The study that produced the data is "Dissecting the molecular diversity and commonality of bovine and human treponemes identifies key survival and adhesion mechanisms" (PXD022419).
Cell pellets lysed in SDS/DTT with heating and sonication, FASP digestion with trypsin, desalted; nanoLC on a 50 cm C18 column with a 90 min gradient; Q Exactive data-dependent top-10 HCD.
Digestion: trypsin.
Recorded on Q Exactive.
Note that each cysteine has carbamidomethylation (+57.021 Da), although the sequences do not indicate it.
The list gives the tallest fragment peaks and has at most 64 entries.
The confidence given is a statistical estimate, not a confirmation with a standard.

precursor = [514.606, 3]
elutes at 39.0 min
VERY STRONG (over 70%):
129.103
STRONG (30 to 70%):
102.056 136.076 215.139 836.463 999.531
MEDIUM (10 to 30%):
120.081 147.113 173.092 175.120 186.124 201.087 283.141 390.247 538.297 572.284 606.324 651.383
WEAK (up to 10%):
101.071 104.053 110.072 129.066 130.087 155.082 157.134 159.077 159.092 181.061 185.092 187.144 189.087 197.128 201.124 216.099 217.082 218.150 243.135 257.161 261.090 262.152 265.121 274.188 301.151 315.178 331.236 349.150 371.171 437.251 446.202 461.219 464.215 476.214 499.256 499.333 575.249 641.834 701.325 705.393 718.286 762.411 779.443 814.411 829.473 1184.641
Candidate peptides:
* LEDGKYGQLTYVR [high]
Modified residues: none
Theoretical neutral mass: 1540.7886 Da
Share of listed intensity explained: 46%
Bond coverage: 10 of 12
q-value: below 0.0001
Order not fixed by the main ion series: L1-E2, G4-K5
Interpreted peaks: 101.07: imm Q, 102.06: imm E, 136.08: imm Y, 175.12: y1, 215.14: a2, 243.14: b2, 257.16: y2-17, 274.19: y2, 301.15: int. DGK, 349.15: int. YGQ, 437.25: y3, 464.22: int. DGKY, 538.30: y4, 641.83: y11-17(2+), 651.38: y5, 762.41: y6-17, 779.44: y6, 836.46: y7, 999.53: y8, 1184.64: y10